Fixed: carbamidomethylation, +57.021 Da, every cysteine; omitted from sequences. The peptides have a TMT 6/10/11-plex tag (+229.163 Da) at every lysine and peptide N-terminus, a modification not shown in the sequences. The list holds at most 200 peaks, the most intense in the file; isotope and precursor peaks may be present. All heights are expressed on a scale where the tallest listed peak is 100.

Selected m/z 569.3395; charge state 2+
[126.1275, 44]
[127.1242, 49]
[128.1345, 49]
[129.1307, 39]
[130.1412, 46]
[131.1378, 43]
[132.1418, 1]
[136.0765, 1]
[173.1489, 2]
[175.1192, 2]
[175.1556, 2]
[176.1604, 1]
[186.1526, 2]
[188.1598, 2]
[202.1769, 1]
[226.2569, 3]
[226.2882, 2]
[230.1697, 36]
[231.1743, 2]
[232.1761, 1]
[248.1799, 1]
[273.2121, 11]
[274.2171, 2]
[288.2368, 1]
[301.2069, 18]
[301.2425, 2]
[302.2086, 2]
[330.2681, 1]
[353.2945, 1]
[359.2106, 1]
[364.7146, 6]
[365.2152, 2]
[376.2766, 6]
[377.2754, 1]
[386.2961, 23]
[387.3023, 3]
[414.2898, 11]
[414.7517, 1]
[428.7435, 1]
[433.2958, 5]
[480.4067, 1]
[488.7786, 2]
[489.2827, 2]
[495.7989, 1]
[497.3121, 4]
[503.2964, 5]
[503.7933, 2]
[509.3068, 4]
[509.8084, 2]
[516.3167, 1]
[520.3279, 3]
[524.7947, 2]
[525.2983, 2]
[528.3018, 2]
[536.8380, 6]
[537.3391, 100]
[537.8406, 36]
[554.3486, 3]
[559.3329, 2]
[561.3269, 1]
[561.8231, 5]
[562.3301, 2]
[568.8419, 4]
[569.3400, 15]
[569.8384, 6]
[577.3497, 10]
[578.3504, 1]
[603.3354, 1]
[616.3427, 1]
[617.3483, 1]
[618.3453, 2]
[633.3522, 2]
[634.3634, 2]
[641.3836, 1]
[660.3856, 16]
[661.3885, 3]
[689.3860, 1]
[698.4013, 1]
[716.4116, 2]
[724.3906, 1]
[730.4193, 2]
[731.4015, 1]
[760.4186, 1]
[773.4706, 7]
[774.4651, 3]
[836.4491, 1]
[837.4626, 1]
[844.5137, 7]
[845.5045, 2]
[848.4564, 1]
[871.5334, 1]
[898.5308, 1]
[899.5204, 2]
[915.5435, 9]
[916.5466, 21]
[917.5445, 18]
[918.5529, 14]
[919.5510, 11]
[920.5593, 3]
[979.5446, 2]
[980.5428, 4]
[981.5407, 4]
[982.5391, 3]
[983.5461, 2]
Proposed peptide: AIM(+15.99)GSGK
Chance of being right: 99%
Formula: C43[13C]8H90N10[15N]2O14S
Calculated mass: 1136.6629 Da
Error: +1.3 ppm
Explained intensity: 75%
Cleavages seen: 6 of 6
From protein: Spermine synthase (SMS, P52788)
Position in protein: 180-186
Protein's organism: Homo sapiens
Peak assignments: 126.1275 (tag reporter), 127.1242 (tag reporter), 128.1345 (tag reporter), 129.1307 (tag reporter), 130.1412 (tag reporter), 131.1378 (tag reporter), 132.1418 (tag reporter isotope), 230.1697 (tag ion), 231.1743 (tag ion isotope), 232.1761 (tag ion 2nd isotope), 273.2121 (a1), 274.2171 (a1 isotope), 301.2069 (b1), 302.2086 (b1 isotope), 376.2766 (y1), 386.2961 (a2), 387.3023 (a2 isotope), 414.2898 (b2), 433.2958 (y2), 503.2964 (y3-NH3), 520.3279 (y3), 537.3391 (prec-CH4SO++), 537.8406 (prec-CH4SO++ isotope), 554.3486 (b4-CH4SO), 559.3329 (y4-H2O), 561.3269 (b3), 569.3400 (prec++), 569.8384 (prec++ isotope), 577.3497 (y4), 578.3504 (y4 isotope), 618.3453 (b4), 641.3836 (b5-CH4SO), 660.3856 (y5-CH4SO), 661.3885 (y5-CH4SO isotope), 698.4013 (b6-CH4SO), 724.3906 (y5), 773.4706 (y6-CH4SO), 837.4626 (y6)

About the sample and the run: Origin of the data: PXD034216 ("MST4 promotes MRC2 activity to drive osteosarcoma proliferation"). Species sampled: Homo sapiens. Sample conditions: strain: SaOS-2; material: osteosarcoma cells; tmt mix: MST4 overexpression and empty vector control, three replicates each. The digestion used trypsin. Fragmentation was carried out by HCD, with Orbitrap Fusion as the instrument.